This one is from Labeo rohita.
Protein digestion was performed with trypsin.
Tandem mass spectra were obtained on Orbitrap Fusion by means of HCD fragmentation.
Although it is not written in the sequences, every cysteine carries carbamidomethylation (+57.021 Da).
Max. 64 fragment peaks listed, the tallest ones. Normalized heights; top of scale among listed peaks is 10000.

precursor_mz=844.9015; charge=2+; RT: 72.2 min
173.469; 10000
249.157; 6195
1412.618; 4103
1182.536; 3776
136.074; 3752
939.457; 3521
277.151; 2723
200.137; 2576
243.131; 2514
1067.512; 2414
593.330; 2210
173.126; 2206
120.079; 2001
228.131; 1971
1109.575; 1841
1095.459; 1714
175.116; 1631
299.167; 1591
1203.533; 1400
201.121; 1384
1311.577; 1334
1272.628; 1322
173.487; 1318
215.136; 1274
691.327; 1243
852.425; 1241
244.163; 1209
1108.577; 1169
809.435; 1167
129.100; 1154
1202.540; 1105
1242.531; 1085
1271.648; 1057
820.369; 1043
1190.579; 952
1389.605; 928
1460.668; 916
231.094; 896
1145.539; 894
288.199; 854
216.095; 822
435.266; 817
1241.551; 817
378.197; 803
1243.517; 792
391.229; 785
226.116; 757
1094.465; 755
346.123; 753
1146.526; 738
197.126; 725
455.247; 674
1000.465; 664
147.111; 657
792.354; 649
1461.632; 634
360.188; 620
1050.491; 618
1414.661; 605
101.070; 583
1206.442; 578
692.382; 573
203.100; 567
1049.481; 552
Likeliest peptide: YITEDQSCVSAFLR [almost certain]
Formula: C73H113N19O25S | Explained intensity: 40% | Bond coverage: 10 of 13 | Taxon: Labeo rohita | Residues whose order the peaks leave open: Y1-I2, C8-V9, S10-A11
Peak annotations: 249.157 a2; 1412.618 y12; 1182.536 y10; 136.074 immonium Y; 939.457 y8; 277.151 b2; 1067.512 y9; 593.330 y5; 120.079 immonium F; 175.116 y1; 1311.577 y11; 852.425 y7; 288.199 y2; 435.266 y3; 378.197 b3; 360.188 b3-H2O; 1050.491 y9-NH3; 101.070 immonium Q